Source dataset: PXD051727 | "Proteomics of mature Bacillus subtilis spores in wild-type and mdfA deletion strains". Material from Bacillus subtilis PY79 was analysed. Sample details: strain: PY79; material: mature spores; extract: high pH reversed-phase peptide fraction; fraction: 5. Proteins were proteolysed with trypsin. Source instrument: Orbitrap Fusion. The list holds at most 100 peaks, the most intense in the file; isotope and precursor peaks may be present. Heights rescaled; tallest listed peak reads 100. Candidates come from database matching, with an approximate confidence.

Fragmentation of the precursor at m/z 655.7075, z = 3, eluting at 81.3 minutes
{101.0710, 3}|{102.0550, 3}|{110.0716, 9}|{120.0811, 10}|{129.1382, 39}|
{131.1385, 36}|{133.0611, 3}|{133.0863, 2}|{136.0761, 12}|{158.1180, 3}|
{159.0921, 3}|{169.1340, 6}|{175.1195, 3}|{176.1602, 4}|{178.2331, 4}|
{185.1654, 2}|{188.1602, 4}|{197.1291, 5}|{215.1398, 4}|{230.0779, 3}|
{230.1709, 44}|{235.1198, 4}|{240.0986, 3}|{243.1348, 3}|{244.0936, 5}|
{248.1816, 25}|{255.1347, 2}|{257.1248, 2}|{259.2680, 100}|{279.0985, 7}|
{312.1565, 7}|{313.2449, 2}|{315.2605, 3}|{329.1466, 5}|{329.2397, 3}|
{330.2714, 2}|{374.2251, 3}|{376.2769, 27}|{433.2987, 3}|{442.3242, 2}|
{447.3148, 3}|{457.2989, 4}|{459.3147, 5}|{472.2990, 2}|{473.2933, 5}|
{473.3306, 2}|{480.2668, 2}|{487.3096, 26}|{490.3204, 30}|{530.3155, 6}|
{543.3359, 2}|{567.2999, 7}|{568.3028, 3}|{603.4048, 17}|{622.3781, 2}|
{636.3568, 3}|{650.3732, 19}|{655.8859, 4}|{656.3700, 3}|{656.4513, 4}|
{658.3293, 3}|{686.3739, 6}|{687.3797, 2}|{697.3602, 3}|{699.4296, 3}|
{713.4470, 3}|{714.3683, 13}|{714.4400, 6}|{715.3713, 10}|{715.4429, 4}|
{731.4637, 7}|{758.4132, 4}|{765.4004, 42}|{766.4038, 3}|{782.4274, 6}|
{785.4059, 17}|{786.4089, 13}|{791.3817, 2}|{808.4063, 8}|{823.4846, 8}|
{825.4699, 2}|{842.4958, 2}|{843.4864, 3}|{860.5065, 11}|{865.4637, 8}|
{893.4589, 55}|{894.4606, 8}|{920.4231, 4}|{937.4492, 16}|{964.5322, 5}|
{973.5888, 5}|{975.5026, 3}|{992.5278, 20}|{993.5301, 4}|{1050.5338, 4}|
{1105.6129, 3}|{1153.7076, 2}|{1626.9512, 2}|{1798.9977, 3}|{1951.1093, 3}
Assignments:
mz,ion
376.2769,y1
490.3204,y2
603.4048,y3
731.4637,y4
860.5065,y5
973.5888,y6
374.2251,b2
487.3096,b3
650.3732,b4
765.4004,b5
893.4589,b6
992.5278,b7
1105.6129,b8
473.2933,y2-NH3
714.4400,y4-NH3
842.4958,y5-H2O
843.4864,y5-NH3
975.5026,b7-NH3
459.3147,a3
622.3781,a4
865.4637,a6
964.5322,a7
101.0710,imm Q
102.0550,imm E
136.0761,imm Y
230.1709,whole tag
129.1382,reporter
131.1385,reporter
715.4429,y4-NH3 isotope
766.4038,b5 isotope
894.4606,b6 isotope
993.5301,b7 isotope
Potential peptides: {"[TMT6plex]-SGLYDQVIEQLNK[TMT6plex]": "very high, 99%"}
Modifications: a TMT 6/10/11-plex tag on the N-terminus and a TMT 6/10/11-plex tag on K13; Chemical formula: C82[13C]8H147N19[15N]2O27; Mass error: +1.1 ppm; Bonds covered: 11 of 12; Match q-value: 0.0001; Organism: Bacillus subtilis; Observed mass: 1964.101 Da